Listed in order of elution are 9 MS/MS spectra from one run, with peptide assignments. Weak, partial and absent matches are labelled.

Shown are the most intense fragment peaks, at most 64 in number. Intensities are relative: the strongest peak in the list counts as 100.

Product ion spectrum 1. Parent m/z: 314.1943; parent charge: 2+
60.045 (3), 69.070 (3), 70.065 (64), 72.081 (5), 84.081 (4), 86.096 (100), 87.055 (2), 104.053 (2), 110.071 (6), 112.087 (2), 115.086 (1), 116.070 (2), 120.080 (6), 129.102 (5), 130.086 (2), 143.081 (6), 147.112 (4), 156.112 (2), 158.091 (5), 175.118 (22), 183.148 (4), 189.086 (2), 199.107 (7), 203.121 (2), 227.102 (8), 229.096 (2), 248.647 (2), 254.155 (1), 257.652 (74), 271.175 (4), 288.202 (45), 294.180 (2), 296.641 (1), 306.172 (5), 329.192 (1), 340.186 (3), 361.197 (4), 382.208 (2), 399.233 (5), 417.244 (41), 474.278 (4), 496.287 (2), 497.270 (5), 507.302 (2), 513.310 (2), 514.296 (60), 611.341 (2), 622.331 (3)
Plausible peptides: unassigned
Measured neutral mass: 626.374 Da

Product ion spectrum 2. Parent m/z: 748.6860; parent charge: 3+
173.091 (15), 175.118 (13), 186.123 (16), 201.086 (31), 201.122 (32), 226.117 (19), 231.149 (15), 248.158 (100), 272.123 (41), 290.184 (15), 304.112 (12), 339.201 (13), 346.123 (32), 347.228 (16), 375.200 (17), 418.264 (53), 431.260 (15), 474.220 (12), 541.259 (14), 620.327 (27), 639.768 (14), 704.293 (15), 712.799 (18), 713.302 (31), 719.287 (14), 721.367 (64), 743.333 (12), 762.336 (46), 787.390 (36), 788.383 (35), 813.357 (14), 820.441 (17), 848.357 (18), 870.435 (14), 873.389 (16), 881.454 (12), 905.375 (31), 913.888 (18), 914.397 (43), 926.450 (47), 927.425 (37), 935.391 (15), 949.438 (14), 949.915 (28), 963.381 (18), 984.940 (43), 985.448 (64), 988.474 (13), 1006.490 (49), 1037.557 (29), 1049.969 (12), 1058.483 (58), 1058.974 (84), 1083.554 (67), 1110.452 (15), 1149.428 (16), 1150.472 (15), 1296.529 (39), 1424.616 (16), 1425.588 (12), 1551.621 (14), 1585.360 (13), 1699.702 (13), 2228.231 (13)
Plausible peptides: unknown
Measured neutral mass: 2243.036 Da

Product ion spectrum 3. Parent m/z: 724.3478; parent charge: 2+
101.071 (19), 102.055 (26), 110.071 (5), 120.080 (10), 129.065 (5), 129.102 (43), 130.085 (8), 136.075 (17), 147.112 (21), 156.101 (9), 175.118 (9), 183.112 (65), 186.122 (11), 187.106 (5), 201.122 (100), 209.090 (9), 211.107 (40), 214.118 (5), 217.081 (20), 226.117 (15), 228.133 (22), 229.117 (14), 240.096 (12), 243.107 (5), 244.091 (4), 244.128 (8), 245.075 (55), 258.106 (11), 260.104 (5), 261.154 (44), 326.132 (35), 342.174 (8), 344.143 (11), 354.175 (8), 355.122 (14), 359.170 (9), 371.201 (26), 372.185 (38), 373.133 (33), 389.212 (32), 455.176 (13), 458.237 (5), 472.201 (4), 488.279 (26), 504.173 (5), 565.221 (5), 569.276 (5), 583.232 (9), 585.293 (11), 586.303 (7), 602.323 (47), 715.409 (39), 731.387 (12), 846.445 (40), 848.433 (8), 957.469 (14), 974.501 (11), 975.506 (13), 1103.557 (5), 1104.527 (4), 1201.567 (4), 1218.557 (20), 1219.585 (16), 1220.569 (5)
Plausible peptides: none found
Measured neutral mass: 1446.681 Da
Seems to contain ions of: EVDEQMLNVQNK, 2+, precursor 723.85. Ions: 147.112 -> y1, 229.117 -> b2, 261.154 -> y2, 344.143 -> b3, 389.212 -> y3, 488.279 -> y4, 602.323 -> y5, 715.409 -> y6, 846.445 -> y7, 1103.557 -> y9

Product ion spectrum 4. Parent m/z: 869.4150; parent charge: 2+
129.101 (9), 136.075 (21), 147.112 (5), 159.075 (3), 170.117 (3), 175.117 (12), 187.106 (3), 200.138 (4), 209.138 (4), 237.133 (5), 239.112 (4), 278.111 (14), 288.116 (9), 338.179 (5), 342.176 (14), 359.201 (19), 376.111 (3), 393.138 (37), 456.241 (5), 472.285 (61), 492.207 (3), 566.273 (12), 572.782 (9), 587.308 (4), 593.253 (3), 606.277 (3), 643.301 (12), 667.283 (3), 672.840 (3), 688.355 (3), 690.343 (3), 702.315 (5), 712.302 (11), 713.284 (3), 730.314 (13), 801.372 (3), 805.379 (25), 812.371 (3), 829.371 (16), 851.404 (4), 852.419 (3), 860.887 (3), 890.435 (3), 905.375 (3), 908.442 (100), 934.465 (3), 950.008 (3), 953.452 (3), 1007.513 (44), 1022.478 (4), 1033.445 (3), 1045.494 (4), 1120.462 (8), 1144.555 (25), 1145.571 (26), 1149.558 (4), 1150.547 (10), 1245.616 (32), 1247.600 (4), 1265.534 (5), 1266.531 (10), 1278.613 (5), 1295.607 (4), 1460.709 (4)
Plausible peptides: none found
Measured neutral mass: 1736.815 Da

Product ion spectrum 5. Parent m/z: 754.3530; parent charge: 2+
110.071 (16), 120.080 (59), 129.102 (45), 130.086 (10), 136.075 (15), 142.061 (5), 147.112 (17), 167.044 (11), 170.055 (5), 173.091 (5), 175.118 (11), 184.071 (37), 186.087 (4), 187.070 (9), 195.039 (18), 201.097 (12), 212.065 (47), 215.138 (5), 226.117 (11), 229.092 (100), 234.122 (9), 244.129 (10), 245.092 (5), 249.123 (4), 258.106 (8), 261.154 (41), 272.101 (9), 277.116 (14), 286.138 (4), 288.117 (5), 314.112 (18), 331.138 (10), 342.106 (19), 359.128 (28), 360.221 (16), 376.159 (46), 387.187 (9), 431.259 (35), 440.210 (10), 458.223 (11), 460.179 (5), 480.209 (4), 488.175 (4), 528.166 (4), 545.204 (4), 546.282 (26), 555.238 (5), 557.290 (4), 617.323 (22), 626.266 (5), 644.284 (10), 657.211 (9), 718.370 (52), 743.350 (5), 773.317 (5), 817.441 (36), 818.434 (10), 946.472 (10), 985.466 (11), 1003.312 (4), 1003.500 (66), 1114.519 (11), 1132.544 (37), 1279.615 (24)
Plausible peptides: none found
Measured neutral mass: 1506.691 Da

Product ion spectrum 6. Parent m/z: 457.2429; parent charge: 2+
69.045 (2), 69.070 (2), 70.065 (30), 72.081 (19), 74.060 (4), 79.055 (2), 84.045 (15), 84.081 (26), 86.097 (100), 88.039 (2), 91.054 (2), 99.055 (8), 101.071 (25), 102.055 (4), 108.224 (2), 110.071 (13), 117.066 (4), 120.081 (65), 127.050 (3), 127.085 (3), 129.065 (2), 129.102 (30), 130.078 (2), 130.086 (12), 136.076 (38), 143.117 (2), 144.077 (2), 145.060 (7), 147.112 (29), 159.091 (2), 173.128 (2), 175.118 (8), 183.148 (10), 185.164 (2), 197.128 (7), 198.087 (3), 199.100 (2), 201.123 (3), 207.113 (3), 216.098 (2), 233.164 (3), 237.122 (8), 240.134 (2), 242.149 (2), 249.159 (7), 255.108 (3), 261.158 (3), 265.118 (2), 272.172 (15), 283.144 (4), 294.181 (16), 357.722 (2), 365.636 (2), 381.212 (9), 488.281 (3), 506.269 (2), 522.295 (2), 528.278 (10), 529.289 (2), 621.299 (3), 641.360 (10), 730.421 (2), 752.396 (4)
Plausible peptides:
- GSQLFSFK - 95%
Mods: none | Calculated mass: 912.4705 Da | Intensity explained: 62% | Bond coverage: 6 of 7 | Measured neutral mass: 912.471 Da
Marked peaks: 86.097 -> Imm-L/I, 120.081 -> Imm-F, 129.102 -> y1-H2O, 147.112 -> y1, 84.081 -> Imm-K-NH3, 101.071 -> Imm-Q, 294.181 -> y2, 84.045 -> Imm-Q-NH3, 130.086 -> y1-NH3, 641.360 -> y5, 528.278 -> y4, 381.212 -> y3, 145.060 -> b2, 117.066 -> a2, 752.396 -> y6-NH3, 127.050 -> b2-H2O, 261.158 -> int(LF), 198.087 -> int(SQ-H2O), 233.164 -> int(LF-CO), 255.108 -> b3-H2O, 216.098 -> int(SQ), 242.149 -> int(QL)

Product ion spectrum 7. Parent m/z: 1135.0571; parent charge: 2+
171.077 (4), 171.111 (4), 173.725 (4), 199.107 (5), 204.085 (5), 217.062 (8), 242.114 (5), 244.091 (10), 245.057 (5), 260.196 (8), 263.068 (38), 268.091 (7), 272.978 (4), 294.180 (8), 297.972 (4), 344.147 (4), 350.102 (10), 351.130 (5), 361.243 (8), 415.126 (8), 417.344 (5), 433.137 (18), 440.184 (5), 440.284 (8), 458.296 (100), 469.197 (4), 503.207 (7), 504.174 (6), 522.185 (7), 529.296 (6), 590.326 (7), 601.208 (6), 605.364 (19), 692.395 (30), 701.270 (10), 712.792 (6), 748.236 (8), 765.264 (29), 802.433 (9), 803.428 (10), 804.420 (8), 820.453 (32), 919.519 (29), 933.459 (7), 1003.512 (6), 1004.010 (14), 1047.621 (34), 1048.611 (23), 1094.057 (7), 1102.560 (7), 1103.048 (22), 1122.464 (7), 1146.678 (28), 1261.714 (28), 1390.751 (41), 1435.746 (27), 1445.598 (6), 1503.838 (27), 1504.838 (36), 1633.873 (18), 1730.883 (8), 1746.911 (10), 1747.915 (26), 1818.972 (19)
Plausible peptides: no confident match
Measured neutral mass: 2268.100 Da

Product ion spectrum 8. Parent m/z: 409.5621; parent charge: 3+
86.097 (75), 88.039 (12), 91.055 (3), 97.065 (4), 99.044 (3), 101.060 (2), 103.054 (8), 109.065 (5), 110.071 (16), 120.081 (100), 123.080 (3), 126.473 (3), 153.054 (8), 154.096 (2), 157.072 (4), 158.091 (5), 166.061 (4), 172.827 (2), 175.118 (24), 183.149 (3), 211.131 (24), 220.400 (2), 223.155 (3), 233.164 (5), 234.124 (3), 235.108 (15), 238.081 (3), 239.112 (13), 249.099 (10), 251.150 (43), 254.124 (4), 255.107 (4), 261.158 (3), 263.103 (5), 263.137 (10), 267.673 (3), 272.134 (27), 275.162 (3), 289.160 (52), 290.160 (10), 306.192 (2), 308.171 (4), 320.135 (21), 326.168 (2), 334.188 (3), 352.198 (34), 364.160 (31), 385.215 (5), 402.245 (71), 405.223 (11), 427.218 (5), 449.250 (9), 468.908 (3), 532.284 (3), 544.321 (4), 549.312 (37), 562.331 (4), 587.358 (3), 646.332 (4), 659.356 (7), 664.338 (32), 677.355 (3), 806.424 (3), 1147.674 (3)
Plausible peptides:
- LHTPLDFLNR isolated at M+1 - 90%
Mods: none | Calculated mass: 1224.6615 Da | Intensity explained: 76% | Bond coverage: 8 of 9 | Measured neutral mass: 1225.664 Da (M+1 peak)
Marked peaks: 120.081 -> Imm-F, 86.097 -> Imm-L/I, 402.245 -> y3, 289.160 -> y2, 251.150 -> b2, 549.312 -> y4, 352.198 -> b3, 664.338 -> y5, 272.134 -> y2-NH3, 175.118 -> y1, 110.071 -> Imm-H, 235.108 -> int(DF-CO), 239.112 -> int(HT), 88.039 -> Imm-D, 449.250 -> b4, 659.356 -> b6-H2O, 385.215 -> y3-NH3, 427.218 -> int(TPLD), 263.103 -> int(DF), 233.164 -> int(FL-CO), 158.091 -> y1-NH3, 646.332 -> y5-H2O, 562.331 -> b5, 544.321 -> b5-H2O, 334.188 -> b3-H2O, 223.155 -> a2, 532.284 -> y4-NH3, 677.355 -> b6, 806.424 -> b7-H2O, 261.158 -> int(FL), 275.162 -> y4++, 326.168 -> int(PLD)

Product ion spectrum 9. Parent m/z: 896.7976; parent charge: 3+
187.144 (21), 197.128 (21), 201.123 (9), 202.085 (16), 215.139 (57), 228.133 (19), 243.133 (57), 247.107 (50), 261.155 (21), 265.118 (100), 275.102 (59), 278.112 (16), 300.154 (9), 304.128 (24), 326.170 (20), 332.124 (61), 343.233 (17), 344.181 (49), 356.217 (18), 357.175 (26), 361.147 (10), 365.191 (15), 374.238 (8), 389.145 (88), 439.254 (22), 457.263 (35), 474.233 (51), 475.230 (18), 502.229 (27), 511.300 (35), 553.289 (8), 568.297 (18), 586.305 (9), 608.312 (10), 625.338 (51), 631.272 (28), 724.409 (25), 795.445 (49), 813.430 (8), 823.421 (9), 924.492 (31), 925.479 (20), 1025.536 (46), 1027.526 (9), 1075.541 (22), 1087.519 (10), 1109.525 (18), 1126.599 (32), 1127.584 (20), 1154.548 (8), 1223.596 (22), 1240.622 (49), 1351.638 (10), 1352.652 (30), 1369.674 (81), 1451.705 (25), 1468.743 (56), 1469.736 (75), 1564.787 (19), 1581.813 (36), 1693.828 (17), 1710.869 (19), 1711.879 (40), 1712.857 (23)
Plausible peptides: no confident match
Measured neutral mass: 2687.371 Da

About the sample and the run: The biological material was derived from Mytilus edulis. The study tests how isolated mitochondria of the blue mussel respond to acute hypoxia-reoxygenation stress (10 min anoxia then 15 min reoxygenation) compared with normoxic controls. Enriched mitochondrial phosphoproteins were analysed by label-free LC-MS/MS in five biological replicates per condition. Experimental condition: material: digestive gland mitochondria; extract: phosphoprotein enrichment; treatment: normoxic control. The proteins underwent trypsin digestion. The data come from Q Exactive.